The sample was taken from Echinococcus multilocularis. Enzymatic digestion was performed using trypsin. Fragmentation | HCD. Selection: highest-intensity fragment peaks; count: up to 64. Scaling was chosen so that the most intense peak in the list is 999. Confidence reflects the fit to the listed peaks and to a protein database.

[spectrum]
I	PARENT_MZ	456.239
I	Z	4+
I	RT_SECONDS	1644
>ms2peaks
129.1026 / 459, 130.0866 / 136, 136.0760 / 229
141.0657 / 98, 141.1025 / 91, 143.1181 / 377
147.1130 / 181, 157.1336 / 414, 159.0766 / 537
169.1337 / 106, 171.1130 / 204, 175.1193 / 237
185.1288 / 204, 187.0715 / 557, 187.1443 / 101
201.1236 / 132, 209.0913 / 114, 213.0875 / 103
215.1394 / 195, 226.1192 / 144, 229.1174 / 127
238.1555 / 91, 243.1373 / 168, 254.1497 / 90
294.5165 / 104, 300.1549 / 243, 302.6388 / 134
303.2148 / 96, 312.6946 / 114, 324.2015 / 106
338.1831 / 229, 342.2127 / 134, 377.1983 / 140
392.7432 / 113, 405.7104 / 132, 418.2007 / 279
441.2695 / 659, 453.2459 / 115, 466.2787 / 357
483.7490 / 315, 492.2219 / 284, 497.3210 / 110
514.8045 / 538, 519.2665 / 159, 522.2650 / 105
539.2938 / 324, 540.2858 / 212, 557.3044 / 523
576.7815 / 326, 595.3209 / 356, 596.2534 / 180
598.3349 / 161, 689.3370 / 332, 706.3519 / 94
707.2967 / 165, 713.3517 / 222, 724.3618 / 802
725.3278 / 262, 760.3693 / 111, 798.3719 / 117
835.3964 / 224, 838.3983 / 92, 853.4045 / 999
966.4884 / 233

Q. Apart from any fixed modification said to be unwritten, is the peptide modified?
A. No, none to report.

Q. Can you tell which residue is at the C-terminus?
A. Residue: lysine (K).

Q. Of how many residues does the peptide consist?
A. The peptide is 15 residues long.

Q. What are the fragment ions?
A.
* 147.1130 = y1
* 303.2148 = y2
* 466.2787 = y3
* 595.3209 = y4
* 724.3618 = y5
* 853.4045 = y6
* 966.4884 = y7
* 483.7490 = y7^2
* 519.2665 = y8^2
* 576.7815 = y9^2
* 342.2127 = b3
* 557.3044 = b5
* 760.3693 = b13^2
* 129.1026 = y1-18
* 130.0866 = y1-17
* 706.3519 = y5-18
* 835.3964 = y6-18
* 418.2007 = y6-18^2
* 226.1192 = b2-17
* 324.2015 = b3-18
* 539.2938 = b5-18
* 157.1336 = internal AL-28
* 159.0766 = internal DA-28
* 185.1288 = internal AL
* 187.0715 = internal DA
* 187.1443 = internal TL-28
* 201.1236 = internal LD-28
* 215.1394 = internal TL
* 229.1174 = internal LD
* 300.1549 = internal LDA
* 136.0760 = Y immonium

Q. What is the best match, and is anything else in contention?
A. NKVNTLDALEEEYRK
ID confidence: very strong, 99%
Alternative assignments: none found